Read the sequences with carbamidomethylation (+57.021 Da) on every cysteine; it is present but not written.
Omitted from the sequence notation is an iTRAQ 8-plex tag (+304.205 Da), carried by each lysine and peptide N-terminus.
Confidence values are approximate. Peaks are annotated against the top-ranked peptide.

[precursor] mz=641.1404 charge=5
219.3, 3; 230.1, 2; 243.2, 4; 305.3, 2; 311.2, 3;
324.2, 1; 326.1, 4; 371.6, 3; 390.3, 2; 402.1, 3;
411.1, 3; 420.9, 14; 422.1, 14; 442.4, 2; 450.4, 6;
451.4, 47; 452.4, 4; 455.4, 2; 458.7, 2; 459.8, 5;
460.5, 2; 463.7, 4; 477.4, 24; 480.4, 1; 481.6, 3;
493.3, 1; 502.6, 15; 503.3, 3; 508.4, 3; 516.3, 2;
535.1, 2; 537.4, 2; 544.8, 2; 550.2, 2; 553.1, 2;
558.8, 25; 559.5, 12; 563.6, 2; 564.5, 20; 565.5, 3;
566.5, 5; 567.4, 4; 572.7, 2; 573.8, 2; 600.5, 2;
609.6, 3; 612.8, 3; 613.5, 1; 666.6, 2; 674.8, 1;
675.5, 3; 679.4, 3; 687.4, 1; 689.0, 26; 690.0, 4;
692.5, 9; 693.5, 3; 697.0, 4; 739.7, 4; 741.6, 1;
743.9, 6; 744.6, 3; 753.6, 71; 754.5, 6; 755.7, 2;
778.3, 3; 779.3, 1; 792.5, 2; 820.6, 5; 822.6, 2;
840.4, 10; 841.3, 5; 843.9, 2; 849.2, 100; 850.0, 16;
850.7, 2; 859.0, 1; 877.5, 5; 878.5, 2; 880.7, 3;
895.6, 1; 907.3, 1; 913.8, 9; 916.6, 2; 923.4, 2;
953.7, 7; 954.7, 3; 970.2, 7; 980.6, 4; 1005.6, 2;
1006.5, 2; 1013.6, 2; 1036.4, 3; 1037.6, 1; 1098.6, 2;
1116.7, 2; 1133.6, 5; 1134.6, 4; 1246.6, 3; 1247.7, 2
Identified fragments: 451.4 y1; 564.5 y2; 692.5 y3; 820.6 y4; 849.2 y11^2; 913.8 y12^2; 970.2 y13^2; 442.4 b1; 420.9 b5^2; 953.7 b6; 477.4 b6^2; 558.8 b7^2; 689.0 b9^2; 753.6 b10^2; 980.6 b14^2; 675.5 y3-NH3; 452.4 y1 iso1; 565.5 y2 iso1; 693.5 y3 iso1; 954.7 b6 iso1
Candidates, best first:
* HGLEVIYM[Oxidation]IEPIDEYCVQQLK 0.99
Formula: C130[13C]14H229N33[15N]2O42S2
Monoisotopic mass: 3200.6711 Da
Error: -1.7 ppm
Share of listed intensity explained: 60%
Backbone bonds with an ion: 12 of 20
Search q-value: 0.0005
Observed mass: 3200.666 Da
Residues whose order the peaks leave open: G2-V5, P11-E14, Y15-V17

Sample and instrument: This one is from Rattus rattus. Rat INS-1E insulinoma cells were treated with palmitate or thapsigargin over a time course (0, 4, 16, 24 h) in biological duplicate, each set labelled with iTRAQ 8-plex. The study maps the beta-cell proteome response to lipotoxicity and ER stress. Sample conditions: material: INS-1E insulinoma cells; strain: INS-1E. The peptides come from proteins digested with trypsin. Instrument: LTQ Orbitrap Velos, CID. Fragment m/z values are accurate only to about 0.5.